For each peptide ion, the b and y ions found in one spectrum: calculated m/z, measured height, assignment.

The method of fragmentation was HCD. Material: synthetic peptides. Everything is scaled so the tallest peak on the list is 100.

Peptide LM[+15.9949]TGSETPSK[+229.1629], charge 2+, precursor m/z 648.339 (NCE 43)
(261.127,15%) (b2)
(362.174,3%) (b3)
(376.276,27%) (y1)
(419.196,1%) (b4)
(463.308,16%) (y2)
(560.361,100%) (y3)
(661.408,23%) (y4)
(790.451,6%) (y5)
(877.483,5%) (y6)
(934.504,6%) (y7)
(1035.552,6%) (y8)

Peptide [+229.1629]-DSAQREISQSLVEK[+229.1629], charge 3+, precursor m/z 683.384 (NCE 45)
(345.197,95%) (b1)
(376.276,100%) (y1)
(394.217,29%) (b5^2+)
(432.229,49%) (b2)
(458.738,17%) (b6^2+)
(503.266,75%) (b3)
(505.318,65%) (y2)
(515.280,7%) (b7^2+)
(558.796,8%) (b8^2+)
(604.387,34%) (y3)
(622.825,20%) (b9^2+)
(631.325,39%) (b4)
(666.341,27%) (b10^2+)
(717.471,9%) (y4)
(722.883,8%) (b11^2+)
(772.418,6%) (b12^2+)
(773.444,1%) (y11^2+)
(787.426,3%) (b5)
(804.503,13%) (y5)
(836.939,2%) (b13^2+)
(852.478,7%) (y13^2+)
(916.469,3%) (b6)
(932.561,2%) (y6)
(1019.593,6%) (y7)
(1116.585,4%) (b8)
(1244.643,3%) (b9)
(1331.675,3%) (b10)
(1444.759,2%) (b11)

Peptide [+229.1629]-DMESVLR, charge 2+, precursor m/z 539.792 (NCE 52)
(175.119,100%) (y1)
(288.203,10%) (y2)
(345.197,62%) (b1)
(387.271,4%) (y3)
(474.303,11%) (y4)
(476.238,27%) (b2)
(603.346,2%) (y5)
(605.280,47%) (b3)
(692.312,24%) (b4)
(734.387,8%) (y6)

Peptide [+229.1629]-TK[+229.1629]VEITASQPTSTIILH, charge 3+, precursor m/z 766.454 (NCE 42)
(156.077,100%) (y1)
(269.161,21%) (y2)
(331.218,3%) (b1)
(344.742,5%) (b2^2+)
(382.245,3%) (y3)
(394.276,6%) (b3^2+)
(458.797,51%) (b4^2+)
(515.339,24%) (b5^2+)
(565.863,45%) (b6^2+)
(601.381,39%) (b7^2+)
(644.897,37%) (b8^2+)
(688.476,6%) (b2)
(708.927,34%) (b9^2+)
(787.544,5%) (b3)
(807.977,2%) (b11^2+)
(916.587,14%) (b4)
(1029.671,7%) (b5)
(1130.719,7%) (b6)
(1201.756,5%) (b7)
(1288.788,6%) (b8)
(1416.846,5%) (b9)

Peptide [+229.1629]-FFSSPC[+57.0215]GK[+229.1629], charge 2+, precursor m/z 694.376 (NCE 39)
(345.694,3%) (y4^2+)
(376.276,14%) (y1)
(377.239,73%) (b1)
(433.297,25%) (y2)
(524.307,40%) (b2)
(593.328,15%) (y3)
(611.339,33%) (b3)
(690.381,100%) (y4)
(698.371,38%) (b4)
(777.413,28%) (y5)
(864.445,33%) (y6)
(955.455,4%) (b6)
(1011.513,25%) (y7)

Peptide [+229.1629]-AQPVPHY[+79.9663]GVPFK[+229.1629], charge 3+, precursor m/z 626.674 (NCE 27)
(301.207,2%) (b1)
(310.702,4%) (y3^2+)
(376.276,6%) (y1)
(429.266,5%) (b2)
(430.253,12%) (b6^2+)
(523.344,2%) (y2)
(551.768,19%) (b7^2+)
(578.791,2%) (y7^2+)
(580.279,30%) (b8^2+)
(620.397,79%) (y3)
(625.387,35%) (b4)
(629.813,100%) (b9^2+)
(719.465,2%) (y4)
(725.378,1%) (y10^2+)
(776.487,7%) (y5)
(1019.516,4%) (y6)

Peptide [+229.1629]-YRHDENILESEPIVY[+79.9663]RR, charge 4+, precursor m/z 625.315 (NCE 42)
(175.119,31%) (y1)
(275.171,3%) (b2^2+)
(331.220,4%) (y2)
(337.163,9%) (y4^2+)
(343.700,2%) (b3^2+)
(348.840,4%) (b6^3+)
(393.705,3%) (y5^2+)
(401.214,35%) (b4^2+)
(442.231,65%) (y6^2+)
(465.735,9%) (b5^2+)
(522.757,100%) (b6^2+)
(549.335,5%) (b2)
(550.268,5%) (y8^2+)
(574.250,17%) (y3)
(579.299,69%) (b7^2+)
(635.841,43%) (b8^2+)
(671.332,3%) (y10^2+)
(673.318,31%) (y4)
(700.362,41%) (b9^2+)
(743.878,17%) (b10^2+)
(786.402,12%) (y5)
(801.421,4%) (b4)
(808.399,12%) (b11^2+)
(883.455,18%) (y6)
(1044.506,7%) (b6)

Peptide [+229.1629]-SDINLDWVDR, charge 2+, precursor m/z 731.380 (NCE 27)
(175.119,70%) (y1)
(290.146,3%) (y2)
(317.202,6%) (b1)
(389.214,2%) (y3)
(432.229,36%) (b2)
(545.313,7%) (b3)
(575.294,100%) (y4)
(659.356,7%) (b4)
(772.440,6%) (b5)
(803.405,2%) (y6)
(887.467,75%) (b6)
(1030.532,14%) (y8)
(1073.547,5%) (b7)
(1172.615,2%) (b8)
(1287.642,18%) (b9)

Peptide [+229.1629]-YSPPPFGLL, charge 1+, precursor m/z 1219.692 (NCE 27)
(393.234,13%) (b1)
(480.266,43%) (b2)
(546.329,6%) (y5)
(577.318,7%) (b3)
(643.381,29%) (y6)
(740.434,100%) (y7)
(827.466,14%) (y8)
(918.492,4%) (b6)
(975.514,4%) (b7)
(1088.598,4%) (b8)

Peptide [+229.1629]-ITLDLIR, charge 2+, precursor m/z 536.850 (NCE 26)
(175.119,44%) (y1)
(288.203,2%) (y2)
(343.254,13%) (b1)
(401.287,100%) (y3)
(444.302,3%) (b2)
(557.386,2%) (b3)
(672.413,80%) (b4)
(730.446,13%) (y6)
(785.497,23%) (b5)
(898.581,19%) (b6)

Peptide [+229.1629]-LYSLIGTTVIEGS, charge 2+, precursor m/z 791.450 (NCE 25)
(106.050,9%) (y1)
(163.071,5%) (y2)
(292.114,32%) (y3)
(405.198,45%) (y4)
(504.266,5%) (y5)
(506.318,5%) (b2)
(593.350,9%) (b3)
(706.434,36%) (b4)
(763.383,41%) (y8)
(819.518,100%) (b5)
(876.539,27%) (b6)
(977.587,45%) (b7)
(1078.635,59%) (b8)
(1177.703,100%) (b9)
(1290.787,73%) (b10)
(1419.830,9%) (b11)